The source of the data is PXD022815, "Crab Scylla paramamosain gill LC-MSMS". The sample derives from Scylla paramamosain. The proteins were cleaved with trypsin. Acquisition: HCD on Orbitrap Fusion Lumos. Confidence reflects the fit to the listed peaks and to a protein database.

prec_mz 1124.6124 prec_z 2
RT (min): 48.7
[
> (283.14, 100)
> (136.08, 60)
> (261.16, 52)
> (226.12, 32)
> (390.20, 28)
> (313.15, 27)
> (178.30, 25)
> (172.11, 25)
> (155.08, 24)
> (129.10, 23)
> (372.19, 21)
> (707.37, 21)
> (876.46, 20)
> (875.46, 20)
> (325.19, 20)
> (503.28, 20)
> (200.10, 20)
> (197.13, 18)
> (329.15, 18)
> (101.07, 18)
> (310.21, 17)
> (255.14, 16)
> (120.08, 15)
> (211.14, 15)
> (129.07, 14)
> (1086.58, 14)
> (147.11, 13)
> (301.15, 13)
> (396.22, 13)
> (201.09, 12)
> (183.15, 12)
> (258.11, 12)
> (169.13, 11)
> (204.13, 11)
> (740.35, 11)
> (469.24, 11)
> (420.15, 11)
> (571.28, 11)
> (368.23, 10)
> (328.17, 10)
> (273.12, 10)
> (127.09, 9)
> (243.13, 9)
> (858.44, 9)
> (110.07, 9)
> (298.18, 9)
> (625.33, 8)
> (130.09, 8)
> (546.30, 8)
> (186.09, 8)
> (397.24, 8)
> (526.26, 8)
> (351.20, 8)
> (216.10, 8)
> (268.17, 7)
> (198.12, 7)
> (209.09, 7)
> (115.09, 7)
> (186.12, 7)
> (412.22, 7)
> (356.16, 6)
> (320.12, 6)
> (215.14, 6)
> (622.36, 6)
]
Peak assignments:
m/z 147.11: y1 +K
m/z 1086.58: y10
m/z 129.07: b2 +AG
m/z 200.10: b3 +A
m/z 329.15: b4 +E
m/z 129.10: y1-H2O
m/z 130.09: y1-NH3
m/z 101.07: a2
m/z 172.11: a3
m/z 301.15: a4
Leading candidate: AGAEIPQSPIVVPVQSNVDVTK (very weak)
Neutral mass: 2247.210 Da